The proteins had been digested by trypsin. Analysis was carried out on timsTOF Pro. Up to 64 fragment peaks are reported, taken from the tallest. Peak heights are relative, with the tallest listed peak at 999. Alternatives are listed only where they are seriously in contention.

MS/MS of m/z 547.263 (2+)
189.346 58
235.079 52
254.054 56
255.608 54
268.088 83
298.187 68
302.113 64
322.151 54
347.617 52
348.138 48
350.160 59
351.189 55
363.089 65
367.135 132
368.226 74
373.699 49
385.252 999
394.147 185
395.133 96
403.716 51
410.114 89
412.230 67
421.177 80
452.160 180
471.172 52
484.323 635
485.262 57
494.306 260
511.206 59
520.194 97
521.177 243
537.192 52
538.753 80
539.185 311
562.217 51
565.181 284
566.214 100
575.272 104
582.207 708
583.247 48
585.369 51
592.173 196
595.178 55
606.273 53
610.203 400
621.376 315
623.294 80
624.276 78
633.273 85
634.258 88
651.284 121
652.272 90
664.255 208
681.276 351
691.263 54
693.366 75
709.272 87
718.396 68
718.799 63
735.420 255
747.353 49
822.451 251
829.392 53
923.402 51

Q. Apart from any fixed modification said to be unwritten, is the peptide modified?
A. Yes. To be listed: cyclisation to pyroglutamate on the N-terminus and carbamidomethylation on C2.

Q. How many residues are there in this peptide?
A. 9 residues in total.

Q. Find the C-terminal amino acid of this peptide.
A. Arginine, i.e. R.

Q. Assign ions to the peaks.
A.
m/z 254.05: b2-H2O
m/z 368.23: y3-NH3
m/z 385.25: y3
m/z 484.32: y4
m/z 538.75: prec-NH3++
m/z 582.21: a5
m/z 610.20: b5
m/z 621.38: y5
m/z 681.28: a6
m/z 691.26: b6-H2O
m/z 709.27: b6
m/z 718.40: y6-NH3
m/z 735.42: y6
m/z 822.45: y7

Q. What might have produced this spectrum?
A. [Gln->pyro-Glu]-QC[Carbamidomethyl]SNHVPLR
ID confidence: 0.99

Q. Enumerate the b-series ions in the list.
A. b5 and b6.

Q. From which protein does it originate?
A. Antigen WC1.1-like (LOC113068551, A0A6P6MK47, Carassius auratus), residues 1031 to 1039 (other genes whose proteins hold it: 14).

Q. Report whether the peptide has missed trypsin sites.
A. No missed cleavages.